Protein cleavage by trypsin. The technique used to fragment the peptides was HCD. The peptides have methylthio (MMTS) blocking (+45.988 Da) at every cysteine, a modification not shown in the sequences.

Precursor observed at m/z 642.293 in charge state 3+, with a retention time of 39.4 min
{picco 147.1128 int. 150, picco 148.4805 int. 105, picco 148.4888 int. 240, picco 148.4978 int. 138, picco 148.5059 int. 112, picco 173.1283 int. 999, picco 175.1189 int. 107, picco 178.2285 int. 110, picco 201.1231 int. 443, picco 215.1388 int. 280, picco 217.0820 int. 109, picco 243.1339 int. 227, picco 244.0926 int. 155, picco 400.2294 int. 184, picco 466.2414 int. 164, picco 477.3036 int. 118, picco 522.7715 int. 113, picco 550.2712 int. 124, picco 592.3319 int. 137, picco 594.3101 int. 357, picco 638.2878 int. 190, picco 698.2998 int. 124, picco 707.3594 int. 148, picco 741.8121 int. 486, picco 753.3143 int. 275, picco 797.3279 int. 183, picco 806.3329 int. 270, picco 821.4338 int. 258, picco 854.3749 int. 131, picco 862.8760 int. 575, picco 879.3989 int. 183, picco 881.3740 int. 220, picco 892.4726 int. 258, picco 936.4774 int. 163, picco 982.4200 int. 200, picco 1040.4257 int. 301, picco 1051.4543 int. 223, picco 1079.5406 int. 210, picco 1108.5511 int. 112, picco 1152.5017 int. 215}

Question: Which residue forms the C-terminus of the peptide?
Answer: That is lysine (K).

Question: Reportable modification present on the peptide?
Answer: Yes, specifically deamidation on N14.

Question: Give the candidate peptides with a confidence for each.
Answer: TVLESGGETGDGDN(deam)DTTKK (99%)

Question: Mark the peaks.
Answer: 147.1128 y1, 173.1283 a2, 201.1231 b2, 215.1388 LE-CO internal, 217.0820 ES internal, 243.1339 LE internal, 244.0926 GGE internal, 477.3036 y4, 592.3319 y5, 698.2998 y14^2+, 707.3594 y6, 741.8121 y15^2+, 797.3279 y16-H2O^2+, 806.3329 y16^2+, 862.8760 y17^2+, 879.3989 y8, 881.3740 b18-NH3^2+, 1051.4543 y10, 1152.5017 y11

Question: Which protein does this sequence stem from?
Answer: H/ACA ribonucleoprotein complex subunit DKC1 (Dkc1, Q9ESX5), residues 477 to 495.

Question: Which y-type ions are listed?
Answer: y1, y4, y5, y6, y8, y10, y11, y14, y15, y16 and y17.

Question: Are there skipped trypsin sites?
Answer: 1, C-terminal to K18.

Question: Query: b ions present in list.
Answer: b2.